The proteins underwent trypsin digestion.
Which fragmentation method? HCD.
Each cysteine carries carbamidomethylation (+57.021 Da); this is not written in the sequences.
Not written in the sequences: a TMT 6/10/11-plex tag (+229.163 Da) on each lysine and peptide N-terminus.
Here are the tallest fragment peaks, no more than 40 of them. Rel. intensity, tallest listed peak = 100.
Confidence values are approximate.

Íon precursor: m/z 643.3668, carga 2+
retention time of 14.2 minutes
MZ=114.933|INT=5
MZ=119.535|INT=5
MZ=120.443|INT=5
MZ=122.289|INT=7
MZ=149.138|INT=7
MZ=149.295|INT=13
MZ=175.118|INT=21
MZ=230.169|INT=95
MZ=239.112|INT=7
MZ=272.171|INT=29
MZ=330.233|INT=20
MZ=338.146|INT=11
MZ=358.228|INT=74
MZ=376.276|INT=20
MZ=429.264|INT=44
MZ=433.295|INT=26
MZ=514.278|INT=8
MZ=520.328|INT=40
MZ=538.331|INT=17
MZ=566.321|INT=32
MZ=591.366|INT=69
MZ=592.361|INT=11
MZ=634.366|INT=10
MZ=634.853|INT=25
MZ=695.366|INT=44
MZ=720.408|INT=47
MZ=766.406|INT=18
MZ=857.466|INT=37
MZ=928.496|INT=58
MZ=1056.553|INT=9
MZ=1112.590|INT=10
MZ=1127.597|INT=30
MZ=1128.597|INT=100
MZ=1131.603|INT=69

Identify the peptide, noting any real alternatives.
QAHEASGK
Match confidence: very high, 99%

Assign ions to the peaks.
230.169: tag ion
330.233: a1
338.146: int AHE
358.228: b1
376.276: y1
429.264: b2
433.295: y2
520.328: y3
538.331: a3
566.321: b3
591.366: y4
634.366: p-H2O^2
634.853: p-NH3^2
695.366: b4
720.408: y5
766.406: b5
857.466: y6
928.496: y7